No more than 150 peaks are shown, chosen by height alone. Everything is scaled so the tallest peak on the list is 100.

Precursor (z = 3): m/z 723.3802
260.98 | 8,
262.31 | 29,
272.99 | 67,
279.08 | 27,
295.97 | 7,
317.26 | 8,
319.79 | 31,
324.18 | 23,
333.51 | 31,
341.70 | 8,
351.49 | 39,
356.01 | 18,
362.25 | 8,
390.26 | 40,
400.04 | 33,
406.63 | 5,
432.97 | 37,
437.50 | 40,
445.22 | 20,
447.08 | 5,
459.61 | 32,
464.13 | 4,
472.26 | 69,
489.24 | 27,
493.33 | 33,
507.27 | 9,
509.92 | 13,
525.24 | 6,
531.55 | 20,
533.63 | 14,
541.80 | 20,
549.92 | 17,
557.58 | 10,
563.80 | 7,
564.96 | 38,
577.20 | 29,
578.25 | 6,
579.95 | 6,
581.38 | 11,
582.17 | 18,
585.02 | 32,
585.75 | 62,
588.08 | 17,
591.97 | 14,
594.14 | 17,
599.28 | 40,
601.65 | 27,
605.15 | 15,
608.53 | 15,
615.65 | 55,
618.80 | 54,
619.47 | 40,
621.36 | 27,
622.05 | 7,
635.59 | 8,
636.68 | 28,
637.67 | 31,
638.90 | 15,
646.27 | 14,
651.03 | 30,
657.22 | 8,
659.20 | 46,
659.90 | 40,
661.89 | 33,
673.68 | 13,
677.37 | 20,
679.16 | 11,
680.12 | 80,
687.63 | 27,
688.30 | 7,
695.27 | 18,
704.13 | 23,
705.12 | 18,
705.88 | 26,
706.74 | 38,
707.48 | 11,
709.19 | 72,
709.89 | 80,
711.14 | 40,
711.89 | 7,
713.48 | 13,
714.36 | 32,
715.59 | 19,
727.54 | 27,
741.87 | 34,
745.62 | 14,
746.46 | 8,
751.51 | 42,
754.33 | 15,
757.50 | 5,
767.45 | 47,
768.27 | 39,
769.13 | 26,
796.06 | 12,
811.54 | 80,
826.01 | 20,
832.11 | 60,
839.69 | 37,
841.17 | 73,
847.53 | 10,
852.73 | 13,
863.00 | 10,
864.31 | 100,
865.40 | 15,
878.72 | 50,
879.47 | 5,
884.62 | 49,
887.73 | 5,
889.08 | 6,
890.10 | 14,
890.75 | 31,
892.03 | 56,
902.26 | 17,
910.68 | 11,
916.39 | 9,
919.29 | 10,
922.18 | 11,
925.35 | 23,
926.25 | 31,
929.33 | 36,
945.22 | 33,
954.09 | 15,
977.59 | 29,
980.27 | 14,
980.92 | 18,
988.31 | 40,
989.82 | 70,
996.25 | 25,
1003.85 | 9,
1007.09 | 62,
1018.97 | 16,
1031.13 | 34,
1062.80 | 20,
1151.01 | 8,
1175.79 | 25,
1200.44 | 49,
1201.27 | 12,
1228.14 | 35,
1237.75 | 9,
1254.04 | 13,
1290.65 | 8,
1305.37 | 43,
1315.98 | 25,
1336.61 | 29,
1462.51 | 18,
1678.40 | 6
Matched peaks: y2+ +SR (262.31) | y3+ +Q (390.26) | y4+ +V (489.24) | y7+ +NNF (864.31) | y8+ +I (977.59) | y16++ (926.25) | b7+ (713.48) | b13++ (709.89) | b16++ +NFV (890.10) | b17++ +Q (954.09) | b5-H2O+ (525.24) | y7+ isotope (865.40)
Best match: GFIKPGLTTM(ox)EINNFVQSR, probability 0.99
Modifications: oxidation on M10
Theoretical neutral mass: 2167.1096 Da
Error: +4.2 ppm
Cleavages seen: 8 of 18
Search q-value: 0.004
Source protein: Methionine aminopeptidase (map, A0A2T5IQC2)
Protein positions: 29-47

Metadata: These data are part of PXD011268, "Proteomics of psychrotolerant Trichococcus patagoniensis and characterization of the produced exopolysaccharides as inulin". The origin of the sample is Trichococcus patagoniensis. Sample conditions: strain: DSM 18806T; material: cells; treatment: growth at 30 °C; extract: French press lysate, in-gel tryptic digest; fraction: gel slice c. Protease: trypsin. Fragment spectra were generated by CID and measured on LTQ Orbitrap. Expect fragment mass errors of up to 0.5 m/z.